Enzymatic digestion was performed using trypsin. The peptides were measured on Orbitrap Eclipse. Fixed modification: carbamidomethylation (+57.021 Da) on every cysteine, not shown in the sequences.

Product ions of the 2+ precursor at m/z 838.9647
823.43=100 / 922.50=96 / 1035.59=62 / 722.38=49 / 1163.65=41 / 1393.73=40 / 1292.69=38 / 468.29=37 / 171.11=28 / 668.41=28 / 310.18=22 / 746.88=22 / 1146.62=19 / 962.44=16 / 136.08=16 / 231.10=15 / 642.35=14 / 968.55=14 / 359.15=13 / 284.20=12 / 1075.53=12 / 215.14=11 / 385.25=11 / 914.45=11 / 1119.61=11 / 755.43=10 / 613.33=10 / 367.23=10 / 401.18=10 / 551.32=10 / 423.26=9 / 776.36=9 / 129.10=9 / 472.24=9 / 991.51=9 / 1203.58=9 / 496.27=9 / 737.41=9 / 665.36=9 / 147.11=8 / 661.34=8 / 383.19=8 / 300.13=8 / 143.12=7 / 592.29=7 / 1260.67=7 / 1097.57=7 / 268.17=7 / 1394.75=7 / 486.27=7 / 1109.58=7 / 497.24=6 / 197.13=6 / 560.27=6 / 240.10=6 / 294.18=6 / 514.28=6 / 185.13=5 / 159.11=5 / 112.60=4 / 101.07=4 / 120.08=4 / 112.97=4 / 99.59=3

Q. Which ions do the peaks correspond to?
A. 101.07 -> imm. Q, 129.10 -> y1-H2O+, 136.08 -> imm. Y, 143.12 -> a2+, 147.11 -> y1+, 171.11 -> b2+, 185.13 -> AL internal, 197.13 -> LT-H2O internal, 215.14 -> LT internal, 231.10 -> TE internal, 284.20 -> b3+, 310.18 -> y2+, 359.15 -> TEQ internal, 367.23 -> b4-H2O+, 385.25 -> b4+, 401.18 -> TGNQ internal, 423.26 -> y3+, 472.24 -> LTEQ internal, 496.27 -> b5-H2O+, 551.32 -> y4+, 642.35 -> b6+, 665.36 -> y5+, 722.38 -> y6+, 737.41 -> b7-H2O+, 755.43 -> b7+, 823.43 -> y7+, 922.50 -> y8+, 1035.59 -> y9+, 1109.58 -> b11-NH3+, 1146.62 -> y10-NH3+, 1163.65 -> y10+, 1292.69 -> y11+, 1393.73 -> y12+

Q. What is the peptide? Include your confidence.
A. VALTEQLVTGNQIYK - 99%
Likely co-fragmented peptide: SAYTSGQVTECAYESNVSLPPVR, 3+, precursor 839.06. Ions: 468.29 -> y4+, 668.41 -> y6+, 968.55 -> y9+, 1260.67 -> y11+